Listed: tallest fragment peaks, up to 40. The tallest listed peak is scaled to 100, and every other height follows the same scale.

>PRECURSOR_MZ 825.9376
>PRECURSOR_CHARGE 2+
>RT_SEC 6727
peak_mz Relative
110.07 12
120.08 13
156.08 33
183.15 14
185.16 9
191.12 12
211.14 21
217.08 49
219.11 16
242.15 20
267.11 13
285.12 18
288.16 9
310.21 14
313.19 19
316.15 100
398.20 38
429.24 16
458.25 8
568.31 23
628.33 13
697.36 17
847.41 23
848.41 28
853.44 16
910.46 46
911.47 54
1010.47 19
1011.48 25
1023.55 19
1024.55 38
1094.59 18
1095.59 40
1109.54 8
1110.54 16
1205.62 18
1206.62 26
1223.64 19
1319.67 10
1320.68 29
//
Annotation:
156.08 y(1)+ +H
285.12 y(2)+ +E
398.20 y(3)+ +L
568.31 y(5)+ +GI
697.36 y(6)+ +E
853.44 y(8)+ +GV
910.46 y(9)+ +G
1023.55 y(10)+ +L
1094.59 y(11)+ +A
217.08 b(2)+ +TD
316.15 b(3)+ +V
429.24 b(4)+ +I
628.33 b(6)+ +QA
267.11 y(2)-H2O+
1205.62 y(12)-NH3+
288.16 a(3)+
242.15 internal-IQ
313.19 internal-IQA
110.07 immonium H
1206.62 y(12)-NH3+ 13C
Possible peptides:
  TDVIQALGGVEGILEH, 99%
PTMs: none
Precursor error: -1.1 ppm
Matched intensity: 56%
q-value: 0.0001
Order not shown by the fragments: T1-D2, G9-V10, G12-I13

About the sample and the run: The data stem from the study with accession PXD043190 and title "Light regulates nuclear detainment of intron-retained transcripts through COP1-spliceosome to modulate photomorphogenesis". Sampled organism(s): Arabidopsis thaliana. Sample details: genotype: DCS3 overexpression (HA tag); treatment: immunoprecipitation bait DCS3 (HA tag). For digestion, trypsin was used. Acquired on Orbitrap Fusion with HCD.